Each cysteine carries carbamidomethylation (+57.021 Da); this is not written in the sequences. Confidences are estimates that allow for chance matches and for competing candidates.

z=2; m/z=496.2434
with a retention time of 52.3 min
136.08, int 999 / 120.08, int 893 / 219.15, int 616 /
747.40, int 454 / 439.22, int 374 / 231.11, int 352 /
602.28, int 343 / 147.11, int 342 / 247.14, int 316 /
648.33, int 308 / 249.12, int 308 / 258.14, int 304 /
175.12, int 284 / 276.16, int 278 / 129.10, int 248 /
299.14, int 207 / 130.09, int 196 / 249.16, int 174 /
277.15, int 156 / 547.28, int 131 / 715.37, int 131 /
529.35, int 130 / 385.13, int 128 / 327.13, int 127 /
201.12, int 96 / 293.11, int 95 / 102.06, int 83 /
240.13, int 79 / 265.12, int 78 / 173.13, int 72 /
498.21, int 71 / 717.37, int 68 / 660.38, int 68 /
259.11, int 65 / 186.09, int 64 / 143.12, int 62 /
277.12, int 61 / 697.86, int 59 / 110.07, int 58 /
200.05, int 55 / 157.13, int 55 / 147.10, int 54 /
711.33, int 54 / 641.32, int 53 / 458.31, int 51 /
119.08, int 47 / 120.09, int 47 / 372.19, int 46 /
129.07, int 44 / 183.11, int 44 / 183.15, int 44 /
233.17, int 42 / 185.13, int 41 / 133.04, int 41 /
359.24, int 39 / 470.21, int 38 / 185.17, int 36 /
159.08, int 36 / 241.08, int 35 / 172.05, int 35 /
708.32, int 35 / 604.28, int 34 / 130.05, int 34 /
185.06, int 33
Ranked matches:
  EFLYYEK (99%)
Formula: C49H66N8O14 | Calculated monoisotopic mass: 990.4698 Da | Precursor mass error: +2.4 ppm | Matched intensity: 55% | Bond coverage: 5 of 6 | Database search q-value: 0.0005 | Protein match: Tubulin-specific chaperone A (CHLRE_16g670800v5, A8ISI4) | Taxon: Chlamydomonas reinhardtii | Measured neutral mass: 990.472 Da
Peak identities: y1 = 147.11, y2 = 276.16, y3 = 439.22, y4 = 602.28, y5 = 715.37, b2 = 277.12, y1-H2O = 129.10, y1-NH3 = 130.09, y2-H2O = 258.14, b2-H2O = 259.11, b3-H2O = 372.19, a1 = 102.06, a2 = 249.12, internal-LY-CO = 249.16, internal-YE-CO = 265.12, internal-LY = 277.15, internal-YE = 293.11, internal-YY-CO = 299.14, internal-YY = 327.13, immonium F = 120.08, immonium Y = 136.08

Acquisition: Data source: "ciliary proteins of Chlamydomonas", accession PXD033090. The sample is from Chlamydomonas reinhardtii. Sample conditions: strain: 21gr (CC-1690, mt+); genotype: wild type; material: cilia. Enzymatic digestion was performed using trypsin. Instrument: Q Exactive HF; fragmentation: HCD.